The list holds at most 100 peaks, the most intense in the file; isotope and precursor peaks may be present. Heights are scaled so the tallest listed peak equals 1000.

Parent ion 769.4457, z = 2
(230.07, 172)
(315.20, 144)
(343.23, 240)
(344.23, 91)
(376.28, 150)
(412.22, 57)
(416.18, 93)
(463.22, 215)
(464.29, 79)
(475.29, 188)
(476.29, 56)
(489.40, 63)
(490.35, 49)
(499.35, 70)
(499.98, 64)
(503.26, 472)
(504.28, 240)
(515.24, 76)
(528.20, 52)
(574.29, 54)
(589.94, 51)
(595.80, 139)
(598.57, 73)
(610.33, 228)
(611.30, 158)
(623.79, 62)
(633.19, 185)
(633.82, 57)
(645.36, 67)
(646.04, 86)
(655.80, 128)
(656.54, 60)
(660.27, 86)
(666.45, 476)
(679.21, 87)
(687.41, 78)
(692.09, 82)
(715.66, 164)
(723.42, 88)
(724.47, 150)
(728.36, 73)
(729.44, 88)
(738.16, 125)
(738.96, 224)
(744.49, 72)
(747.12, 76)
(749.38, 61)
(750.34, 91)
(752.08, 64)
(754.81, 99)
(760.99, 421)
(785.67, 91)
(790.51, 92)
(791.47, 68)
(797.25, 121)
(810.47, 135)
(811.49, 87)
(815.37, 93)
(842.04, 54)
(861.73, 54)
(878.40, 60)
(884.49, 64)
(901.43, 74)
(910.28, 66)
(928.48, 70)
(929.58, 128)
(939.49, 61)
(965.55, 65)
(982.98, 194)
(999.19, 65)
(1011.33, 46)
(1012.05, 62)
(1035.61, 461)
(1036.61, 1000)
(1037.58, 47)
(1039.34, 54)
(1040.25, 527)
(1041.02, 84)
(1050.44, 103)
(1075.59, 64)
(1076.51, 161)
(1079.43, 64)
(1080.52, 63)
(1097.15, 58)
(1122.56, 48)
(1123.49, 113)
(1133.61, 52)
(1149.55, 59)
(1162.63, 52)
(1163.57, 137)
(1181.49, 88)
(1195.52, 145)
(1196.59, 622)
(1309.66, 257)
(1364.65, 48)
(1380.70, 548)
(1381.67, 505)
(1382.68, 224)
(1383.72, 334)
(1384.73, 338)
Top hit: (tmt)-LC(cam)PQSLFSK(tmt)
Conf.: 0.99
Monoisotopic mass: 1536.8740 Da
Mass error: +1.9 ppm
Share of listed intensity explained: 21%
Order not shown by the fragments: P3-Q4
Peaks accounted for: 315.20 = a1, 343.23 = b1, 376.28 = y1, 463.22 = y2, 464.29 = y2 iso1, 475.29 = a2, 503.26 = b2, 610.33 = y3, 723.42 = y4, 728.36 = b4, 810.47 = y5, 811.49 = y5 iso1, 815.37 = b5, 928.48 = b6, 1035.61 = y7, 1075.59 = b7, 1162.63 = b8, 1195.52 = y8

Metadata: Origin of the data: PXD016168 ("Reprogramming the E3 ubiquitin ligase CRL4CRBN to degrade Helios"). The sample was obtained from Homo sapiens. Sample conditions: run type: fraction series; strain: Jurkat; material: cells; health: T-cell acute lymphoblastic leukemia cell line; time: 4 hours; tmt channels: vehicle (DMSO) x3, ALV1 1 µM, ALV2 1 µM; fraction: 4. Digested with trypsin. These are CID spectra acquired on Orbitrap Fusion Lumos. Fragment masses are of low resolution, good to about 0.5 m/z.